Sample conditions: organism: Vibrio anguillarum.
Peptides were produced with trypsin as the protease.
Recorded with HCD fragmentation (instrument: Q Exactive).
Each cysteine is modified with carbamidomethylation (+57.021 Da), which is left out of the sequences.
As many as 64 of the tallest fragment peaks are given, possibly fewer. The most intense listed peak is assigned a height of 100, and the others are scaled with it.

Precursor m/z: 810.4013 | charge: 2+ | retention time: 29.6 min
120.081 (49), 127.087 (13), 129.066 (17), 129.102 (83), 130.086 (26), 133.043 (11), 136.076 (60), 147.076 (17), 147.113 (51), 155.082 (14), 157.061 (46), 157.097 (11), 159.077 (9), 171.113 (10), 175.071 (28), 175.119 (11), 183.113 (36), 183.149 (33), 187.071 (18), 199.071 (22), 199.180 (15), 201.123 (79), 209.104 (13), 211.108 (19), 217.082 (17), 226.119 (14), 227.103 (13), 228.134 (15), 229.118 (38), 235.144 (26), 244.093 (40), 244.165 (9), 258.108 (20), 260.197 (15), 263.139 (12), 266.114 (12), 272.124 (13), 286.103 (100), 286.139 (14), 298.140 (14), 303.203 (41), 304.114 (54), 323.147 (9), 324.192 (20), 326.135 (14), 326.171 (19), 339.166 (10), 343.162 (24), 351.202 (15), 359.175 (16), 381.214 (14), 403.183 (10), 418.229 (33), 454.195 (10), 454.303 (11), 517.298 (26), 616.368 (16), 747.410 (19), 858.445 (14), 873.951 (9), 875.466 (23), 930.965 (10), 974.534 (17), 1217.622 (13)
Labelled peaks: 147.113 (y1), 303.203 (y3), 418.229 (y4), 517.298 (y5), 616.368 (y6), 747.410 (y7), 875.466 (y8), 974.534 (y9), 1217.622 (y11), 175.071 (b2), 304.114 (b3), 403.183 (b4), 129.102 (y1-H2O), 130.086 (y1-NH3), 858.445 (y8-NH3), 157.061 (b2-H2O), 286.103 (b3-H2O), 147.076 (a2), 272.124 (int(VDG)), 343.162 (int(VDQ)), 359.175 (int(VQM))
ID: SSEVDQVQMVVDGVK, 0.99
Modifications: none | Formula: C67H114N18O26S | Theoretical neutral mass: 1618.7872 Da | Precursor error: +0.5 ppm | Explained intensity: 44% | Cleavages seen: 11 of 14 | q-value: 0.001 | Observed mass: 1618.788 Da | Cleavage: one end was not made by the enzyme